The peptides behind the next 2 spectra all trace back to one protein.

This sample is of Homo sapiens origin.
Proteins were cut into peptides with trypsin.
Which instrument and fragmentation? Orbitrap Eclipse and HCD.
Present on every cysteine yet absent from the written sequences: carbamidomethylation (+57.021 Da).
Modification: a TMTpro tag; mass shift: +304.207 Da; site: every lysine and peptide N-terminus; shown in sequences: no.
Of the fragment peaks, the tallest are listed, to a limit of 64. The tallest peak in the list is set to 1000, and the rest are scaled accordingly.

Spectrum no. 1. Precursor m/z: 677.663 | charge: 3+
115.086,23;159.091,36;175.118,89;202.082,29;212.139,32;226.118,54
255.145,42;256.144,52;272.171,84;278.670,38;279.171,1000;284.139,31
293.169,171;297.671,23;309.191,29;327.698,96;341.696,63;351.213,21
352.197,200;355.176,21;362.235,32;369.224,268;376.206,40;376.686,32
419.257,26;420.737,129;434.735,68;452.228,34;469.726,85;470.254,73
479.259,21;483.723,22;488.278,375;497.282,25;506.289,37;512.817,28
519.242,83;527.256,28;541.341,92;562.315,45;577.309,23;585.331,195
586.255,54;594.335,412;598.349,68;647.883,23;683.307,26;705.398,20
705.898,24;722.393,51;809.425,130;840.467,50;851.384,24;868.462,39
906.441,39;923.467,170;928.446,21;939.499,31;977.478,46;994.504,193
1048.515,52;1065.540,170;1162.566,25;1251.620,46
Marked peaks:
Imm-W	159.091
y1+	175.118
NS internal	202.082
QP internal	226.118
y2-NH3+	255.145
PW-CO internal	256.144
y2+	272.171
PW internal	284.139
y5++	297.671
y3-H2O+	351.213
y3-NH3+	352.197
PWA internal	355.176
b1+	362.235
y3+	369.224
b2+	419.257
PPWA internal	452.228
b3-H3PO4+	488.278
y4+	497.282
y5-NH3+	577.309
b4-H3PO4+	585.331
b3+	586.255
y5+	594.335
b4+	683.307
y6+	722.393
y7+	809.425
b6-H3PO4+	868.462
y8-NH3+	906.441
y8+	923.467
b7-H3PO4+	939.499
y9-NH3+	977.478
y9+	994.504
y10-NH3+	1048.515
y10+	1065.540
y11+	1251.620
Likeliest peptide: GGS[Phospho]PPWAANSQPQPPR
Conf.: almost certain

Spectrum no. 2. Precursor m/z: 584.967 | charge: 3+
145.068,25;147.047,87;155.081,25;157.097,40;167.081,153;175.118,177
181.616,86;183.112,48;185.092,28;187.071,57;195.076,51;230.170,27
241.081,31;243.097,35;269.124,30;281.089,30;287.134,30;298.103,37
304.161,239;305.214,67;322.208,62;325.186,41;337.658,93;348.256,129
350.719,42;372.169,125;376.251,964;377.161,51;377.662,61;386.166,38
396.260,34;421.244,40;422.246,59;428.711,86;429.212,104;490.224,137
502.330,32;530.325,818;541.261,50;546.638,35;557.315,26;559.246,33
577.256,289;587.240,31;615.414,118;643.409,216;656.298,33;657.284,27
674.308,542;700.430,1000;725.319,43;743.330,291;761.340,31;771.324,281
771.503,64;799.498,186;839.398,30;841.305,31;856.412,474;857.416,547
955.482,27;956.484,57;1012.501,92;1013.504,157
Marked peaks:
PG internal	155.081
GV internal	157.097
PS-H2O internal	167.081
y1+	175.118
PS internal	185.092
GE internal	187.071
LS[Phospho] internal	281.089
y2-NH3+	287.134
y2+	304.161
tag ion	305.214
PGLG internal	325.186
y6++	337.658
a1+	348.256
y7-H3PO4++	372.169
b1+	376.251
y8-H3PO4++	428.711
y4+	490.224
a3+	502.330
b3+	530.325
y5-H2O+	559.246
y5+	577.256
a4+	615.414
b4+	643.409
y6-H2O+	656.298
y6-NH3+	657.284
y6+	674.308
b5+	700.430
y7-H3PO4+	743.330
a6+	771.503
b6+	799.498
y7+	841.305
y8-H3PO4+	856.412
y9-H3PO4+	955.482
y10-H3PO4+	1012.501
Likeliest peptide: APGLGVLS[Phospho]PSGEER
Conf.: almost certain

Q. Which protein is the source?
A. Myosin light chain kinase, smooth muscle (MYLK, Q15746).